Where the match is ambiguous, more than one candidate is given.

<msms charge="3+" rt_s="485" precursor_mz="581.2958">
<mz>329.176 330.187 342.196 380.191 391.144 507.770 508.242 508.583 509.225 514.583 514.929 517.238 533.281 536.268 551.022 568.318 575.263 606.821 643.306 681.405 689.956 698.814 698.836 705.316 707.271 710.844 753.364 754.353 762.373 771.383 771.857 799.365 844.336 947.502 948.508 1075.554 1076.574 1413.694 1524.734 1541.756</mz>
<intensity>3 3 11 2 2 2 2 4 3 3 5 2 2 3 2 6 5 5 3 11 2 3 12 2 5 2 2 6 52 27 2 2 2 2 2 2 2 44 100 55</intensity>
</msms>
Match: TVQGSGHQEHINIH[Carbamidomethyl]K
Estimated confidence: favoured, 65%
Observed mass: 1740.866 Da
Fragment annotation:
y4 568.32
y5 681.41
y7 947.50
y8 1075.55
y9 2+ 606.82
y12 1413.69
y13 1541.76
y13 2+ 771.38
b3 329.18
y12-NH3 2+ 698.84
y13-NH3 1524.73
y13-H2O 2+ 762.37
int. EHI 380.19
y7 isotope 948.51

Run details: The sample was prepared from Mus musculus. Recorded for this sample: material: bone marrow myeloma cells; treatment: immunoprecipitation with anti-YBX1 antibody; extract: YBX1 immunoprecipitate, in-gel trypsin digest. Proteins were cut into peptides with trypsin. Spectra were acquired by CID fragmentation; the instrument was Q Exactive HF.